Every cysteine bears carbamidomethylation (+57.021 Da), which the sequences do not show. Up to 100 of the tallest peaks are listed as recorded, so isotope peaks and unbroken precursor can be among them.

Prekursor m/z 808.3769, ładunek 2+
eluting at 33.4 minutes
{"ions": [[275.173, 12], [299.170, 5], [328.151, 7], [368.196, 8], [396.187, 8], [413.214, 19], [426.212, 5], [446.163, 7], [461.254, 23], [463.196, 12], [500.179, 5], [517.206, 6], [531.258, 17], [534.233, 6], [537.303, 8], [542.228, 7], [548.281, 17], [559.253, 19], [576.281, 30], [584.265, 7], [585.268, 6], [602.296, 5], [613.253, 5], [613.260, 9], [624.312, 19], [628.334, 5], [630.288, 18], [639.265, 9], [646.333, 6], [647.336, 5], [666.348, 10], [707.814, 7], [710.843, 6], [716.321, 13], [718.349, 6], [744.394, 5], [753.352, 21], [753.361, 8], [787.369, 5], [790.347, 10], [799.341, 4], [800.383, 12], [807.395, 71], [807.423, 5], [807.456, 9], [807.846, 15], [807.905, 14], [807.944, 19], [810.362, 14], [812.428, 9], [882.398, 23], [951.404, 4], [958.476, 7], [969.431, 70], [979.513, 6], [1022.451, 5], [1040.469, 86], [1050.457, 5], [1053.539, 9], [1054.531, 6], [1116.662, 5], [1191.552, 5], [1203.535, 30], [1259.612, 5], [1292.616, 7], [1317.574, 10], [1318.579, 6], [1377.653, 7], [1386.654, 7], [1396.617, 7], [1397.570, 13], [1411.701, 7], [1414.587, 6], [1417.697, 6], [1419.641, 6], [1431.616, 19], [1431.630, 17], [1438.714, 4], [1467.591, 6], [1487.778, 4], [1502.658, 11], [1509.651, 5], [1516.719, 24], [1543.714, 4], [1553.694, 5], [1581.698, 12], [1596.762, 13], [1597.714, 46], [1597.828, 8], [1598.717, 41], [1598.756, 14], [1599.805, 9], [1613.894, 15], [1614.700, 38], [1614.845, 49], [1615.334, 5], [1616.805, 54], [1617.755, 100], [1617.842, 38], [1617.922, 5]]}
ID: LANNYASEEYWGAK, high, 99%
Matched intensity: 32%
Bond coverage: 11 of 13
Protein: Outer membrane protein assembly factor BamD (bamD, A0A3M7TGE9)
Position in protein: 926-939
Taxon: Chryseobacterium nematophagum
Neutral mass: 1614.739 Da
Residues the ladder does not order: G12-K14
Labelled peaks: 275.173 [y3], 461.254 [y4], 624.312 [y5], 753.361 [y6], 882.398 [y7], 969.431 [y8], 1040.469 [y9], 1203.535 [y10], 1317.574 [y11], 1431.616 [y12], 716.321 [y12^2], 1502.658 [y13], 299.170 [b3], 413.214 [b4], 576.281 [b5], 1022.451 [y9-18], 1414.587 [y12-17], 396.187 [b4-17], 559.253 [b5-17], 630.288 [b6-17], 548.281 [a5], 463.196 [int ANNY], 1318.579 [y11 M+1]

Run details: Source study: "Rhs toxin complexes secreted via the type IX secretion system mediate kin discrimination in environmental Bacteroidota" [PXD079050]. Taxonomy: Chryseobacterium nematophagum. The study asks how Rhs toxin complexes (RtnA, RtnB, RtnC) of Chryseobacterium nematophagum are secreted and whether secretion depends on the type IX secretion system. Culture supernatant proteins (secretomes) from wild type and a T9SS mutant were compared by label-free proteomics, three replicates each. Sample details: material: culture supernatant (secreted proteins); time: overnight culture; extract: TCA precipitation. The protease used was trypsin. Analysis was carried out on timsTOF HT.